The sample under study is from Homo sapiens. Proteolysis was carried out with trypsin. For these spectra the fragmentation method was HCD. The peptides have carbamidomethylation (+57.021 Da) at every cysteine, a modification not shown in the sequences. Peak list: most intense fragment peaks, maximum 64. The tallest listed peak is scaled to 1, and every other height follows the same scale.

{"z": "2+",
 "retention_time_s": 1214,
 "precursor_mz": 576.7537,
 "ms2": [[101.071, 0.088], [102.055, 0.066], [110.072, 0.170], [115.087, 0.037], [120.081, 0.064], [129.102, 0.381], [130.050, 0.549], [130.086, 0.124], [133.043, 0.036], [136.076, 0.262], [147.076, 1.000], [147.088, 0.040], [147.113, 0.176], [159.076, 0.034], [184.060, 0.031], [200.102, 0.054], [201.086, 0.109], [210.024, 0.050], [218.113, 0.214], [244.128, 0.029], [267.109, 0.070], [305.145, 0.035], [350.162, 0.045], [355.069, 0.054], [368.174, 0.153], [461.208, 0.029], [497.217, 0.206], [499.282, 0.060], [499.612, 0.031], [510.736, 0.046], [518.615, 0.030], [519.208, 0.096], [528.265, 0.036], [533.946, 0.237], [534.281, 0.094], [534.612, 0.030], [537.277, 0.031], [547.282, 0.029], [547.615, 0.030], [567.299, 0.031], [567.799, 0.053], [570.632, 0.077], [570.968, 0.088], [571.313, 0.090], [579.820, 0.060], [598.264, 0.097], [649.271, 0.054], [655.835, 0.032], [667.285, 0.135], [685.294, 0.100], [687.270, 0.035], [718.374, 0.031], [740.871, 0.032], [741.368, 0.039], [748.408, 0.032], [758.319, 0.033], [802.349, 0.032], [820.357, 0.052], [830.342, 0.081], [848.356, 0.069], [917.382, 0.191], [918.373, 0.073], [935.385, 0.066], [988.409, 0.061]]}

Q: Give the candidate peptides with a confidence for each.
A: MVHETSYSAQ - very strong

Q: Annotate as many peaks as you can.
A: y1 (147.076), y2 (218.113), y3 (305.145), b3 (368.174), b4 (497.217), b5 (598.264), b6 (685.294), b7 (848.356), b8 (935.385), y1-NH3 (130.050), y2-H2O (200.102), y2-NH3 (201.086), b3-H2O (350.162), b6-H2O (667.285), b7-H2O (830.342), b8-H2O (917.382), b9-H2O (988.409), internal-SA (159.076), internal-HE (267.109), imm Q (101.071), imm E (102.055), imm H (110.072), imm Y (136.076)